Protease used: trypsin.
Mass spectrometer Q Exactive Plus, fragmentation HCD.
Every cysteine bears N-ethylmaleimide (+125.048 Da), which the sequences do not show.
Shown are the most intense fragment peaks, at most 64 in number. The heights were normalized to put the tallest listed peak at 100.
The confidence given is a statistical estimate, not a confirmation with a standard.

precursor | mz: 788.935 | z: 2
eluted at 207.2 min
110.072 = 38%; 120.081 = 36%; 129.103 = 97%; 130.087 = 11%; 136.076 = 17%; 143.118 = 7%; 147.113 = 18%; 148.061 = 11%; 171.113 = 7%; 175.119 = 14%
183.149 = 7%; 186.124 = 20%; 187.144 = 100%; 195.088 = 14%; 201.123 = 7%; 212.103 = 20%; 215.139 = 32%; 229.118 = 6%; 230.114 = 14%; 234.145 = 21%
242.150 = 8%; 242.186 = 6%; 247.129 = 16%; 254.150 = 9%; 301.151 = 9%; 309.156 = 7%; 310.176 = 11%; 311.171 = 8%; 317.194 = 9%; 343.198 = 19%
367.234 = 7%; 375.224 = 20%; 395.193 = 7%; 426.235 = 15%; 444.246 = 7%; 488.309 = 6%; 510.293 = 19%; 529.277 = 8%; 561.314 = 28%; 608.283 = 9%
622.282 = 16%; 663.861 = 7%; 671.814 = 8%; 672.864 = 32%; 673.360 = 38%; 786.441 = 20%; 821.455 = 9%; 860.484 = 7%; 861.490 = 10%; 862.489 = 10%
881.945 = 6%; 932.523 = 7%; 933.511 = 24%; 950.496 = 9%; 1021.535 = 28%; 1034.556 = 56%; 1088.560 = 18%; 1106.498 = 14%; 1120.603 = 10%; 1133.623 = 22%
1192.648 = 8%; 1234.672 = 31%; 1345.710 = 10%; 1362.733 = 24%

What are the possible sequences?
TIQTVTFLYSLYK
Estimated confidence: near certain, 99%

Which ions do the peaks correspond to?
imm. F at 120.081, y1-H2O+ at 129.103, y1-NH3+ at 130.087, imm. Y at 136.076, y1+ at 147.113, a2+ at 187.144, internal-TV at 201.123, internal-QT-H2O at 212.103, b2+ at 215.139, internal-QT at 230.114, internal-IQ at 242.150, y2+ at 310.176, b3+ at 343.198, b4-H2O+ at 426.235, b4+ at 444.246, y4+ at 510.293, y11-H2O++ at 672.864, y5+ at 673.360, y6+ at 786.441, y7+ at 933.511, y8+ at 1034.556, y9+ at 1133.623, y10+ at 1234.672, y11-NH3+ at 1345.710, y11+ at 1362.733